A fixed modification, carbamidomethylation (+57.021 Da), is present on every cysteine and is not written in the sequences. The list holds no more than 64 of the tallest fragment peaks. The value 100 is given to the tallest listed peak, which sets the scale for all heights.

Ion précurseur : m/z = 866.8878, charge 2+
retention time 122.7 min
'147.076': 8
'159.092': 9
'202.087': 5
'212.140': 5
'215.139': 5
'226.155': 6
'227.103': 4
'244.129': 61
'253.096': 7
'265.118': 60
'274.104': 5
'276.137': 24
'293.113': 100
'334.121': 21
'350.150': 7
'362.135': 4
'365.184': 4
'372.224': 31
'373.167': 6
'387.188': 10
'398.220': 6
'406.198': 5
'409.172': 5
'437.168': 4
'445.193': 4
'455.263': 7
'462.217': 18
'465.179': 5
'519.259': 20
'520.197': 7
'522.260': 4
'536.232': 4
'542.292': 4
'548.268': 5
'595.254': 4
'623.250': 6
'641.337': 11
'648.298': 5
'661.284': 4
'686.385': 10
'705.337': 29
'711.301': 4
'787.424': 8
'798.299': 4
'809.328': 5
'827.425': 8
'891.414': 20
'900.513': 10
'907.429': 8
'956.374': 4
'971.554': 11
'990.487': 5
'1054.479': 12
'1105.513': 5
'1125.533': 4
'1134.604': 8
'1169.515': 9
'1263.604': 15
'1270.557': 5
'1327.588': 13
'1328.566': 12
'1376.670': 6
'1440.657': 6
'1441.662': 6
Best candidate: YEIGTDYWWM[+15.9949]KPQ
Match confidence: 99%
Mods: oxidation on M10; Elemental formula: C82H109N17O23S; Source protein: Peptide ABC transporter substrate-binding protein (B9G79_16565, A0A1Z3NDN3); Species: Bdellovibrio bacteriovorus; Measured neutral mass: 1731.761 Da
Matched peaks: 147.076: y1+ | 159.092: Imm-W | 226.155: int(KP) | 227.103: y2-NH3+ | 244.129: y2+ | 265.118: a2+ | 274.104: int(GTD) | 276.137: int(M[+15.9949]K) | 293.113: b2+ | 334.121: int(WM[+15.9949]) | 350.150: int(YW) | 372.224: y3+ | 373.167: int(WW) | 387.188: int(IGTD) | 406.198: b3+ | 437.168: int(GTDY) | 455.263: y4-CH4SO+ | 462.217: int(WM[+15.9949]K) | 465.179: int(DYW) | 519.259: y4+ | 520.197: int(WWM[+15.9949]) | 536.232: int(YWW) | 641.337: y5-CH4SO+ | 648.298: int(WWM[+15.9949]K) | 661.284: b6-H2O+ | 705.337: y5+ | 891.414: y6+ | 990.487: y7-CH4SO+ | 1054.479: y7+ | 1105.513: y8-CH4SO+ | 1169.515: y8+ | 1270.557: y9+ | 1376.670: y11-CH4SO+ | 1440.657: y11+ | 1441.662: y11+ iso1
Probable co-eluting peptide: NHDTGVSPVFAGGVEYAITPEIATR/3 at m/z 867.77, with 686.385: y6+ | 711.301: b7+ | 787.424: y7+ | 900.513: y8+ | 907.429: b9+ | 971.554: y9+ | 1125.533: b11+

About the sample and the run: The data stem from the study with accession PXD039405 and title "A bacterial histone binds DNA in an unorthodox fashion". The peptides result from digestion with trypsin. Peptide fragmentation: HCD.